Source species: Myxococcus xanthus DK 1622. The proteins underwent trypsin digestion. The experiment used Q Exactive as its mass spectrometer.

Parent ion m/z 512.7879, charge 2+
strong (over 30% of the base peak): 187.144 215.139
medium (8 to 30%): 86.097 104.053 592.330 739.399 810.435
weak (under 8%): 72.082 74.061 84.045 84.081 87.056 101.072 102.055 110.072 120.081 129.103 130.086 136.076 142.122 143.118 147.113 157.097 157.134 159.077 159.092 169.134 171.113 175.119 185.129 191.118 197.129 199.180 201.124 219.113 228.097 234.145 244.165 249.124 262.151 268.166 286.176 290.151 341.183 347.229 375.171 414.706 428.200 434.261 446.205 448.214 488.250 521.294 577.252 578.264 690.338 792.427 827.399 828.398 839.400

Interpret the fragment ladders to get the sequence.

Converting the precursor at m/z 512.7879 (2+) to neutral mass gives 1023.561 Da.

y ions read from the C-terminal end; the starting point is water plus a proton (19.018):
y1 147.113: +128.095 = K
y2 234.145: +87.032 = S
y3 347.229: +113.084 = L/I
y4 434.261: +87.032 = S
y5 521.294: +87.033 = S
y6 592.330: +71.036 = A
y7 739.399: +147.069 = F
y8 810.435: +71.036 = A
Last y ion to whole peptide (MH+): 214.13 = a gap, perhaps L/I + T

b-ion series, N-terminus onward, starting at 1.007 (a proton):
b2 215.139: +214.132 = a gap, perhaps L/I + T
b3 286.176: +71.037 = A

Sequence with mass gaps: [214.132 Da]AFASSLSK. Any L could be I.

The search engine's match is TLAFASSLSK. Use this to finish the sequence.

- TL: calculated 214.132, observed 214.132
The whole peptide comes to 1023.560 Da, against 1023.561 measured.

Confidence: almost certain, 99%
Marked peaks: a(1) at 74.061; K-NH3 immonium at 84.081; L/I immonium at 86.097; F immonium at 120.081; y(1)-H2O at 129.103; y(1)-NH3 at 130.086; y(1) at 147.113; internal LA-CO at 157.134; internal AS at 159.077; internal LA at 185.129; a(2) at 187.144; internal AF-CO at 191.118; b(2)-H2O at 197.129; internal SL at 201.124; b(2) at 215.139; internal AF at 219.113; y(2) at 234.145; b(3)-H2O at 268.166; b(3) at 286.176; internal AFA at 290.151; y(3) at 347.229; y(4) at 434.261; y(5) at 521.294; y(6) at 592.330; y(7) at 739.399; y(8)-H2O at 792.427; y(8) at 810.435